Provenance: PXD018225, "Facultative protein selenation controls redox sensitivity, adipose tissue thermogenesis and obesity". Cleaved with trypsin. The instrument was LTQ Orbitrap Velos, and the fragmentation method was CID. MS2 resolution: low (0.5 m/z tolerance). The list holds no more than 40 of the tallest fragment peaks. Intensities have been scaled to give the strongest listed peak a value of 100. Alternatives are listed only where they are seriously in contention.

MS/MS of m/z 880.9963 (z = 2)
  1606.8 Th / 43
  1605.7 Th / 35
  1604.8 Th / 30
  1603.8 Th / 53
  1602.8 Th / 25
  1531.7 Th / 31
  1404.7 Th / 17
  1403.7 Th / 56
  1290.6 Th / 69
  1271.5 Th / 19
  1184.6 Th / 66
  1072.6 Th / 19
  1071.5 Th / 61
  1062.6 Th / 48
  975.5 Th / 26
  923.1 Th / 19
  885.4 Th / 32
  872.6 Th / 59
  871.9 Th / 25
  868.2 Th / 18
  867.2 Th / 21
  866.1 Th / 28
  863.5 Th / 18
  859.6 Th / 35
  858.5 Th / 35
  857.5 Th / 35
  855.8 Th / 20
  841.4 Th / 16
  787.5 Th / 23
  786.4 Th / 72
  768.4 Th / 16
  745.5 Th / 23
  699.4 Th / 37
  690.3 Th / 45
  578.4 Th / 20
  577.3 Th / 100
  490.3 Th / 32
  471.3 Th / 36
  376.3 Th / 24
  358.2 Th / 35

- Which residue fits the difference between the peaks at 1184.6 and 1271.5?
  gap=86.9; residue=serine (S); residue mass=87.0

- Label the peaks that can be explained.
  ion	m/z
y1 +K(tmt)	376.3
y2 +N	490.3
y3 +S	577.3
y4 +I	690.3
y6 +VW	975.5
y7 +S	1062.6
y8 +C(nem)	1290.6
y9 +L	1403.7
b1 +(tmt)-Q	358.2
b2 +L	471.3
b3 +C(nem)	699.4
b4 +S	786.4
b5 +V	885.4
b6 +W	1071.5
b7 +I	1184.6
b8 +S	1271.5
b4-18	768.4
precursor-18^2	871.9
y3 13C	578.4
b4 13C	787.5
b6 13C	1072.6
y9 13C	1404.7

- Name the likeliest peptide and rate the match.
  (tmt)-QLC(nem)SVWISNK(tmt) (0.99)

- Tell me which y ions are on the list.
  y1, y2, y3, y4, y6, y7, y8 and y9.

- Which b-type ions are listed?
  b1, b2, b3, b4, b5, b6, b7 and b8.

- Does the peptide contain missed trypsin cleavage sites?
  No.